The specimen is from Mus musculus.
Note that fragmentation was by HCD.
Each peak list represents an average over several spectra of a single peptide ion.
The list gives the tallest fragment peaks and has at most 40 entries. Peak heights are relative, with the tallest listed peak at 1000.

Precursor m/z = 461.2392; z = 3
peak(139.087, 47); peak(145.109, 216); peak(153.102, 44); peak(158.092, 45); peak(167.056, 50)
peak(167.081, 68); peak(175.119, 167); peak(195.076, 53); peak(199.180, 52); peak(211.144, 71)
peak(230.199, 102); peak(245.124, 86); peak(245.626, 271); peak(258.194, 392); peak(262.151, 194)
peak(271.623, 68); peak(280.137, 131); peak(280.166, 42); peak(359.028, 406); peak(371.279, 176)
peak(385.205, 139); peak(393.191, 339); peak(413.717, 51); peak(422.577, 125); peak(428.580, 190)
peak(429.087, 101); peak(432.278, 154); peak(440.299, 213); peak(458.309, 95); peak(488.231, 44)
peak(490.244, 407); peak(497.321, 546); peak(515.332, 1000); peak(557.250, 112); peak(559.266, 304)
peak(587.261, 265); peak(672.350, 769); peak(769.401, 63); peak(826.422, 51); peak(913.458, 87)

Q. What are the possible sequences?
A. (itraq4)-LISGPLS(ph)PMSR
Certainty: 0.99

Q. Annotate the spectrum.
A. 515.332 = b4, 672.350 = y6-98, 497.321 = b4-18, 490.244 = y4, 258.194 = b1, 393.191 = y3, 559.266 = y5-98, 245.626 = y4^2, 145.109 = cleaved tag, 440.299 = b3-18, 262.151 = y2, 428.580 = parent-98^3, 371.279 = b2, 175.119 = y1, 385.205 = y7-98^2, 280.137 = y5-98^2, 230.199 = a1, 458.309 = b3, 913.458 = y9-98, 245.124 = y2-17, 211.144 = internal PL, 769.401 = y7-98, 826.422 = y8-98, 413.717 = y8-98^2, 158.092 = y1-17

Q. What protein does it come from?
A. Protein PRRC2A (Prrc2a, Q7TSC1), residues 1211 to 1221.

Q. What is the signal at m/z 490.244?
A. Ion: y4. m/z: 490.244. Corresponds to the last 4 residues (PMSR), charge 1+.

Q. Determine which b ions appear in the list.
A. b1, b2, b3 and b4.